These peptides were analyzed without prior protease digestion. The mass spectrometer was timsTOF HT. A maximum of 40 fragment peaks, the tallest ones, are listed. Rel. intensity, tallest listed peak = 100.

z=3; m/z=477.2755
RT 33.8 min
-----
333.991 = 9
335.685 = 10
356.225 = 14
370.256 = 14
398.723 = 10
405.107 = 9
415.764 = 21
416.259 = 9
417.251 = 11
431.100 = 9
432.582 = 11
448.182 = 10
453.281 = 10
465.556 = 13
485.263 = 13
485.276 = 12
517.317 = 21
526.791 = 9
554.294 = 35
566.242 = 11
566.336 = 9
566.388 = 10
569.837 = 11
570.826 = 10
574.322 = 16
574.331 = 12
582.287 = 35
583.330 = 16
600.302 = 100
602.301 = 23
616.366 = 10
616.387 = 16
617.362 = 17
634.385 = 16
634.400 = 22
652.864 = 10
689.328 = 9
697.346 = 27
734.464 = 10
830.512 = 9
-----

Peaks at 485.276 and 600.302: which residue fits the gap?
The spacing comes out at 115.026. That corresponds to aspartate (D), residue mass 115.027.

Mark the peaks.
b5 at 600.302 | b5-H2O at 582.287 | b6 at 697.346 | internal-QKLF at 517.317 | y7^2+ at 415.764 | y5-NH3 at 617.362 | b10^2+ at 583.330 | y5 at 634.385 | b4 at 485.276 | b10-H2O^2+ at 574.331 | internal-PVQK at 453.281 | y7 at 830.512 | b9^2+ at 526.791

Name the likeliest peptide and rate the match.
NKELDPVQKLFV
Estimated confidence: 0.99
Runners-up: none in contention

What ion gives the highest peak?
m/z 600.302 is labelled b5, which refers to the first 5 residues (NKELD), charge 1+.

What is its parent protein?
ATP synthase peripheral stalk subunit F6, mitochondrial (Atp5pf, P97450), residues 33 to 44; number of other genes with the same peptide: 1.